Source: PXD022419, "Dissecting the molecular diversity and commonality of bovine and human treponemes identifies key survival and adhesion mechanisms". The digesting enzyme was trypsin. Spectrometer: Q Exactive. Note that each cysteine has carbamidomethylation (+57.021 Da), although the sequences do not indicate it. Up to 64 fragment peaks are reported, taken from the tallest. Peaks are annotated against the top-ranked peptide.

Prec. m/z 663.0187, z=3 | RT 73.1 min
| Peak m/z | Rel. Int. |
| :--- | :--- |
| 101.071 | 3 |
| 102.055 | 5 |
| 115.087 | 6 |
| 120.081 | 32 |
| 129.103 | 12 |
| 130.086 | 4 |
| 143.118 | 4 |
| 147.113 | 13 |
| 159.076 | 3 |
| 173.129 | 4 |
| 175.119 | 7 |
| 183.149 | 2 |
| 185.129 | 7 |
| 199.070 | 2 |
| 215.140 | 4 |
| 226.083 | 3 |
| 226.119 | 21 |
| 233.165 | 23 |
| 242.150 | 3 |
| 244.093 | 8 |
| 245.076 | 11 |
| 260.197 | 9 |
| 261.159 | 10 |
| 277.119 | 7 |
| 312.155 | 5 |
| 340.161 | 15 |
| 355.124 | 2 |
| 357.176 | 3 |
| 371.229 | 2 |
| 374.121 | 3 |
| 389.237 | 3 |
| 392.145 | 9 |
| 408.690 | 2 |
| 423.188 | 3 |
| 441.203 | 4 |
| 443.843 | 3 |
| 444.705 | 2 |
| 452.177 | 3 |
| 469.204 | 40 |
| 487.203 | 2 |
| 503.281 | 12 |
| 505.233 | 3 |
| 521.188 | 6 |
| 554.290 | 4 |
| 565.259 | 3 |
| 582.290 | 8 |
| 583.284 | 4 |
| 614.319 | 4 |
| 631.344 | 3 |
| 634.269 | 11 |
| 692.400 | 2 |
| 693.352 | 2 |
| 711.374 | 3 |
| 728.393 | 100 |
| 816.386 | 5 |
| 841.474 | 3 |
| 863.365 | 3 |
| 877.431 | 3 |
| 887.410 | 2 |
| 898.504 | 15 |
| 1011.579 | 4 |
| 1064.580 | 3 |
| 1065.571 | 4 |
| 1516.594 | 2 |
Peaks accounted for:
y1: 147.113
y2: 260.197
y3: 389.237
y4: 503.281
y5: 631.344
y6: 728.393
y7: 841.474
y8: 898.504
y9: 1011.579
b2: 261.159
b4: 505.233
b5: 634.269
y1-H2O: 129.103
y1-NH3: 130.086
y3-H2O: 371.229
y5-NH3: 614.319
y6-NH3: 711.374
b7-H2O: 816.386
b8-H2O: 887.410
a2: 233.165
internal SA: 159.076
internal AL: 185.129
internal NE-H2O: 226.083
internal PQ: 226.119
internal ALG: 242.150
internal NE: 244.093
internal ED: 245.076
internal FE: 277.119
internal PQN: 340.161
internal NEI: 357.176
internal EDE: 374.121
internal FED: 392.145
internal PQNE: 469.204
internal EDEI: 487.203
internal FEDE: 521.188
internal PQNEI: 582.290
Imm-Q: 101.071
Imm-E: 102.055
Imm-F: 120.081
Peptide: IFEDEISAALGLPQNEIK
Certainty: 99%
Mods: none; Calculated mass: 1986.0310 Da; Bond coverage: 12 of 17; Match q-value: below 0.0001; Order not fixed by the main ion series: I1-F2, E3-D4, I6-A9